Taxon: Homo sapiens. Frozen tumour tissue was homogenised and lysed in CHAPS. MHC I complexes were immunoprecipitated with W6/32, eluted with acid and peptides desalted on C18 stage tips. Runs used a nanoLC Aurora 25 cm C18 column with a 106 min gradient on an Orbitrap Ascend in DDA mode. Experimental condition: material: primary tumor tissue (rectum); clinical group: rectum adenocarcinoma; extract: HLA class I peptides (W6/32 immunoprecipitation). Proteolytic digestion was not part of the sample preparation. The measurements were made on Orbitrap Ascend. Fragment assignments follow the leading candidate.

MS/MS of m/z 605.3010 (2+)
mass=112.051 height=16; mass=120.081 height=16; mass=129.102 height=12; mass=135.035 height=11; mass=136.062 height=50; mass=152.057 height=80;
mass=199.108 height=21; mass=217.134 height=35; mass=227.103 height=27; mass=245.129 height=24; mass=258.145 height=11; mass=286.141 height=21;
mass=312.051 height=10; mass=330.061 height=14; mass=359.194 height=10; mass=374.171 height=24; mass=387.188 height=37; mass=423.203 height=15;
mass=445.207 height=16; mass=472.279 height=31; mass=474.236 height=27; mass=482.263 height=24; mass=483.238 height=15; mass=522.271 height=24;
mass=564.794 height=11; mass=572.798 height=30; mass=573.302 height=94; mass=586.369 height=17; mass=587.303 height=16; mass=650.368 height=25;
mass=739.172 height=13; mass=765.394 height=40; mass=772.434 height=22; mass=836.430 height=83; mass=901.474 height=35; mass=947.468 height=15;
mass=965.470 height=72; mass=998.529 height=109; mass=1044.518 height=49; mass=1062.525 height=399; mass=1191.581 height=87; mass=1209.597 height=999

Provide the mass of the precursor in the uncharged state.
The neutral mass is 1208.587 Da, from (m/z − 1.00728) × 2.

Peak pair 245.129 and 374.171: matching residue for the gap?
The gap amounts to 129.042; the matching residue is glutamate (E) at residue mass 129.043.

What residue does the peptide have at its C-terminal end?
M = methionine.

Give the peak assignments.
423.203 [y3 +RTM[Oxidation]], 522.271 [y4 +V], 650.368 [y5 +K], 765.394 [y6 +D], 836.430 [y7 +A], 965.470 [y8 +E], 483.238 [y8++], 1062.525 [y9 +P], 245.129 [b2 +FP], 374.171 [b3 +E], 445.207 [b4 +A], 586.369 [y5-CH4SO], 772.434 [y7-CH4SO], 901.474 [y8-CH4SO], 947.468 [y8-H2O], 474.236 [y8-H2O++], 998.529 [y9-CH4SO], 1044.518 [y9-H2O], 217.134 [a2], 573.302 [prec-CH4SO++], 1209.597 [prec], 120.081 [F immonium]

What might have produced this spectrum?
FPEADKVRTM[Oxidation]
Certainty: 0.99

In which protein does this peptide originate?
Eukaryotic translation initiation factor 3 subunit C-like protein (EIF3CL, B5ME19), residues 770 to 779; number of other genes with the same peptide: 1.

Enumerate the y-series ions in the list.
y3, y4, y5, y6, y7, y8 and y9.

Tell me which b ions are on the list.
b2, b3 and b4.

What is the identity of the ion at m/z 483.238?
m/z: 483.238 | Ion: y8++ | Description: the last 8 residues (EADKVRTM), charge 2+